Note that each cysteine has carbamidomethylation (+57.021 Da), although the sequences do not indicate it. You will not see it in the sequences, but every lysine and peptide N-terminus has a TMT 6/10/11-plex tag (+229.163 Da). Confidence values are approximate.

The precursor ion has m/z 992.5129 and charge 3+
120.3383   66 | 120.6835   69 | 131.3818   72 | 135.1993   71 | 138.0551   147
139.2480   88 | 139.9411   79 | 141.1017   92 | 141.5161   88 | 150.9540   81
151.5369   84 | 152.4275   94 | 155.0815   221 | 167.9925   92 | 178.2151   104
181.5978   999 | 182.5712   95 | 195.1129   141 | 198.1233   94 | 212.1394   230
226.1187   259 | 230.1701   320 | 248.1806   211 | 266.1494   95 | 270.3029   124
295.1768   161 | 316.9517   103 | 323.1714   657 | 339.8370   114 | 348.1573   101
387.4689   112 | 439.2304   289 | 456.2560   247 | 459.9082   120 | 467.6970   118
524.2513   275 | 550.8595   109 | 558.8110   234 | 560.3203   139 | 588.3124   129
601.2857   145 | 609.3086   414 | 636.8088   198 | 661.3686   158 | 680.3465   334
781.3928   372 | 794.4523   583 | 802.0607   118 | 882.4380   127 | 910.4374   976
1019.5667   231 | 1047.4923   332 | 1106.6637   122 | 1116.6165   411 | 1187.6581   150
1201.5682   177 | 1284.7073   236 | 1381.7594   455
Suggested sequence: YSEATEHPGAPPQPPAPPQPGLAPPSR - 99%
Mods: only the fixed ones
Share of listed intensity explained: 65%
Cleavages seen: 14 of 26
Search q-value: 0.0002
Source protein: Microtubule-associated protein 6 (Map6, Q63560)
Location: 33-59
Order taken from the database: Y1-E3, P8-G9, P11-Q13, P18-Q19, P20-A23, P24-R27
Fragment ions:
internal PG 155.0815
internal PP 195.1129
internal PQ-CO 198.1233
internal PQ 226.1187
cleaved tag 230.1701
internal APP 266.1494
internal PPQ 323.1714
y4-NH3 439.2304
y4 456.2560
b7(2+) 524.2513
y11(2+) 558.8110
internal PPQPPA 588.3124
b9(2+) 601.2857
b3 609.3086
b10(2+) 636.8088
b4 680.3465
b5 781.3928
y8 794.4523
a6 882.4380
b6 910.4374
y10 1019.5667
b7 1047.4923
y11 1116.6165
y12 1187.6581
b9 1201.5682
y13 1284.7073
y14 1381.7594

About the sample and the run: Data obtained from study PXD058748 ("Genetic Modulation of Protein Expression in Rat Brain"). The sample was prepared from Rattus norvegicus. Brain proteomes of two parental rat strains and 29 HXB/BXH recombinant inbred strains were profiled by TMT-based proteomics to map genetic regulation of protein expression. Runs are fractions of pooled TMT-labelled samples, so individual strains are mixed within each run. Sample details: material: whole brain. The digest was prepared with trypsin. Note that the data were acquired on Orbitrap Fusion with HCD fragmentation.